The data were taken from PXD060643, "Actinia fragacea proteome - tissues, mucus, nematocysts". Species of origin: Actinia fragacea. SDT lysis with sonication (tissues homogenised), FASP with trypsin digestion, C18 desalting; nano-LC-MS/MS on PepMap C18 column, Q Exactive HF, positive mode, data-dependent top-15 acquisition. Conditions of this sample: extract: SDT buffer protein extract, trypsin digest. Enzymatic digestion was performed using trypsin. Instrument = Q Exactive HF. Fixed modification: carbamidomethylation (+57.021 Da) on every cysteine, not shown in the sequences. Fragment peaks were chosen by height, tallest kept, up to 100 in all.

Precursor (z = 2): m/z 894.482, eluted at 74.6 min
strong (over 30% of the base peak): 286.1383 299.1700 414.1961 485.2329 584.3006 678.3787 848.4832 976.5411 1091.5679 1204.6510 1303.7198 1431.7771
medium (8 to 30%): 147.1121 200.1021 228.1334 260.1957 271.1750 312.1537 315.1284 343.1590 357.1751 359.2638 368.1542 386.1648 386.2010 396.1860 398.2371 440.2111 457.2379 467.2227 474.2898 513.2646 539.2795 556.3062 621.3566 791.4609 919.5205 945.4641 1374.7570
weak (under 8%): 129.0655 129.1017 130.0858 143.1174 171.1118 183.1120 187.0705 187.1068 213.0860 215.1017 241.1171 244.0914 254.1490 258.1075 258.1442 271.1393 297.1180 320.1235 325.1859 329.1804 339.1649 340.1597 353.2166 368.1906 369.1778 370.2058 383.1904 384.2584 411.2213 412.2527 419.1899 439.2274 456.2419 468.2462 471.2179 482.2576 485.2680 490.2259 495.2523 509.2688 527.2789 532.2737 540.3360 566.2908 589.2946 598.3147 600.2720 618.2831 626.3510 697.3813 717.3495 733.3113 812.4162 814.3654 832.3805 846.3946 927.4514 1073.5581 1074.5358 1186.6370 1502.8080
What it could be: {"ADVAGAVIDGAGLGFDVLK": "near certain"}
PTMs: none | Molecular formula: C80H130N20O26 | Calculated mass: 1786.9465 Da | Matched intensity: 76% | Cleavages seen: 17 of 18 | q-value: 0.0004 | Termini: one end was not made by the enzyme | Residues whose order the peaks leave open: A1-D2
Fragment annotation: 1204.6510 (y12), 1091.5679 (y11), 485.2329 (b6), 976.5411 (y10), 1303.7198 (y13), 286.1383 (b3), 414.1961 (b5), 848.4832 (y8), 678.3787 (y6), 1431.7771 (y15), 584.3006 (b7), 299.1700 (internal VAGA), 467.2227 (b6-18), 228.1334 (internal VAG), 474.2898 (y4), 457.2379 (a6), 357.1751 (b4), 260.1957 (y2), 200.1021 (internal AGA), 1374.7570 (y14), 386.2010 (a5), 556.3062 (a7), 396.1860 (b5-18), 919.5205 (y9), 791.4609 (y7), 147.1121 (y1), 359.2638 (y3), 621.3566 (y5), 343.1590 (internal DVAG), 566.2908 (b7-18), 258.1442 (a3), 1502.8080 (y16), 171.1118 (internal VA), 187.0705 (b2), 1186.6370 (y12-18), 320.1235 (internal GFD), 1073.5581 (y11-18), 329.1804 (a4), 215.1017 (internal DV), 143.1174 (internal VA-28), 129.0655 (internal AG), 697.3813 (b8), 130.0858 (y1-17), 419.1899 (internal GFDV), 129.1017 (y1-18), 812.4162 (b9), 244.0914 (internal DGA), 1074.5358 (y11-17), 187.1068 (internal DV-28), 339.1649 (b4-18)